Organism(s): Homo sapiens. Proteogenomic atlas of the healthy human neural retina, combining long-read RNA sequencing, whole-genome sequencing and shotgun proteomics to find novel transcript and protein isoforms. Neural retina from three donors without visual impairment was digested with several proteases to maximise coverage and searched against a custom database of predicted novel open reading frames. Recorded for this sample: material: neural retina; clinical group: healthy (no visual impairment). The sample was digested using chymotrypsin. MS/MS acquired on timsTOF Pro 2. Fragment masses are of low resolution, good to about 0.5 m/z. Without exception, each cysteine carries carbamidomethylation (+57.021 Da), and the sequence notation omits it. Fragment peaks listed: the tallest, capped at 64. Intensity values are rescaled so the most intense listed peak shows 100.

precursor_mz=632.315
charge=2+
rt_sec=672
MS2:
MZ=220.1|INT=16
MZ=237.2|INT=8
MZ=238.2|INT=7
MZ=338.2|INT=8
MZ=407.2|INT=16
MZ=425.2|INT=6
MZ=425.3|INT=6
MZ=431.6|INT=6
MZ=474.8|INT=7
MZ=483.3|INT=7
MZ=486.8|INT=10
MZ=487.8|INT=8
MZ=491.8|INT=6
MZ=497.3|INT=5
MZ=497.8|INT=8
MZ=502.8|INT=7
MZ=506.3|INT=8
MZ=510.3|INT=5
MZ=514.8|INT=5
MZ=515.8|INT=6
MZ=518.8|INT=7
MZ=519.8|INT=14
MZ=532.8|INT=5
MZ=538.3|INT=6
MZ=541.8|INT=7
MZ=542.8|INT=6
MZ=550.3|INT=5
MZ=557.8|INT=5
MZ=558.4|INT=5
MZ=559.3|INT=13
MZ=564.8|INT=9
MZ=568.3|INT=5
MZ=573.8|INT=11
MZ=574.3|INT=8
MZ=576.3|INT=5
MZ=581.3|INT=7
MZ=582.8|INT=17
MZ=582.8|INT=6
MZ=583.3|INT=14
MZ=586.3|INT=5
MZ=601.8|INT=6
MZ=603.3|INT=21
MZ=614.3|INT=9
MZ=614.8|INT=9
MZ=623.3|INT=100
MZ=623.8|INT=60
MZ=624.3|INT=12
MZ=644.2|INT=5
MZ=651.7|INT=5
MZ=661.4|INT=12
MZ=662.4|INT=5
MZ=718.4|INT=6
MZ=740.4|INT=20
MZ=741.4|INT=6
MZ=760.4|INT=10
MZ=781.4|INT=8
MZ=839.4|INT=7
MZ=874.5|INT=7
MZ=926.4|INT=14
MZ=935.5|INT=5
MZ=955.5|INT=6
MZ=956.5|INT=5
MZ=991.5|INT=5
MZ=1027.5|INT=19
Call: VHTSVHGVGHSF (prob. 99%)
Formula: C56H82N18O16; Intensity explained: 45%; Protein: Phosphopentomutase (PGM2, Q96G03); Residues: 251-262; Observed mass: 1262.615 Da
What each peak is: 220.1 b2-NH3, 237.2 b2, 338.2 b3, 407.2 b4-H2O, 425.3 b4, 506.3 b5-H2O, 573.8 y11-H2O(2+), 582.8 y11(2+), 603.3 y6, 623.3 prec-H2O(2+), 661.4 b6, 662.4 b6 iso1, 718.4 b7, 740.4 y7, 741.4 y7 iso1, 839.4 y8, 874.5 b9, 926.4 y9, 1027.5 y10